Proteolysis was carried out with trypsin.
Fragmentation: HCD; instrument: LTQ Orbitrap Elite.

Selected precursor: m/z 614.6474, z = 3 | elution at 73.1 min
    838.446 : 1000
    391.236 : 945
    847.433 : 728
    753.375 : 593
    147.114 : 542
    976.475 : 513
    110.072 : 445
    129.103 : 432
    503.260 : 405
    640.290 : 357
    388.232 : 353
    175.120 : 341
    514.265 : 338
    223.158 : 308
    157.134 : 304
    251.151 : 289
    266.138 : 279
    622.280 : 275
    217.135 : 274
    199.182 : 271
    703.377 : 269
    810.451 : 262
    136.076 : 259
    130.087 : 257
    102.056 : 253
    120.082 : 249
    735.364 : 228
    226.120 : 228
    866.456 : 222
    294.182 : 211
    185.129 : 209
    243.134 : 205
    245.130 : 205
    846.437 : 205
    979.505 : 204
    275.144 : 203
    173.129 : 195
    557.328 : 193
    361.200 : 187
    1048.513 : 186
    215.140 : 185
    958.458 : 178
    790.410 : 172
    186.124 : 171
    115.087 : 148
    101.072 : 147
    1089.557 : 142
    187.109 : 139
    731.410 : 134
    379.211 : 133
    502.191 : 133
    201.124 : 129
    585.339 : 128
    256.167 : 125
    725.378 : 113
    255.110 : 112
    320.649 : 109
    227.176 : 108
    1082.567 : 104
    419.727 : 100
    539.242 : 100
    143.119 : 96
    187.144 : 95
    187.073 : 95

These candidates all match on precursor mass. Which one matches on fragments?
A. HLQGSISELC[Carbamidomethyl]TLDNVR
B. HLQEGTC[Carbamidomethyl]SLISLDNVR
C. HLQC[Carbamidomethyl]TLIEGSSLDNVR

The answer is C. A count of matched b and y ions gives 5 for A, 6 for B and 15 for C.

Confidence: 99%
Annotation:
mz,ion
101.07,immonium Q
102.06,immonium E
110.07,immonium H
175.12,y1
223.16,a2
251.15,b2
320.65,b5^2
361.20,b3-18
379.21,b3
388.23,y3
503.26,y4
539.24,b4
622.28,b5-18
640.29,b5
703.38,y6
725.38,a6
735.36,b6-18
753.38,b6
790.41,y7
847.43,y8
866.46,b7
958.46,y9-18
976.48,y9
1089.56,y10